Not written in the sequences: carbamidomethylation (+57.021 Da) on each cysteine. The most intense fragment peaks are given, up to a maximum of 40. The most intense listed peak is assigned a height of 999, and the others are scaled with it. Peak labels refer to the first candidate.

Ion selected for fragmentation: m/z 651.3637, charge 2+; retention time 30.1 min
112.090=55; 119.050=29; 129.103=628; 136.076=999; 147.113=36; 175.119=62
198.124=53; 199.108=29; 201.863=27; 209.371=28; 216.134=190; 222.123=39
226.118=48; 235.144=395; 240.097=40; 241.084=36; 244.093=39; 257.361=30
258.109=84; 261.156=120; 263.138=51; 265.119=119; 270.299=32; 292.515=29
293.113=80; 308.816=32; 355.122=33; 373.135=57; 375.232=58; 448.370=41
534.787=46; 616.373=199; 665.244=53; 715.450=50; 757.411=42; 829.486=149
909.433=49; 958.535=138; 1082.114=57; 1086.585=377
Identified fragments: 175.119 is y1, 198.124 is b2-H2O, 199.108 is b2-NH3, 216.134 is b2, 375.232 is y3, 534.787 is y9-H2O++, 616.373 is y5, 715.450 is y6, 829.486 is y7, 958.535 is y8, 1086.585 is y9
Possible identities:
- SKQENVLQLSR (0.99)
PTMs: none
Calculated monoisotopic mass: 1300.7099 Da
Precursor error: +2.3 ppm
Explained intensity: 29%
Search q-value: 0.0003
Protein match: Uncharacterized protein (TPE_0320, S6A2M9)
Location: 1042-1052
Observed mass: 1300.713 Da

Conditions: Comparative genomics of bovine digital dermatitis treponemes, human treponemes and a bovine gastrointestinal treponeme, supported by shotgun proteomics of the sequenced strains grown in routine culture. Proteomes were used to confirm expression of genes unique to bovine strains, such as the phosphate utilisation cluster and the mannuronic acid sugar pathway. Sample conditions: organism: Treponema pedis; material: cell pellet. Peptides were generated by digestion with trypsin. What were the spectra measured on? Q Exactive.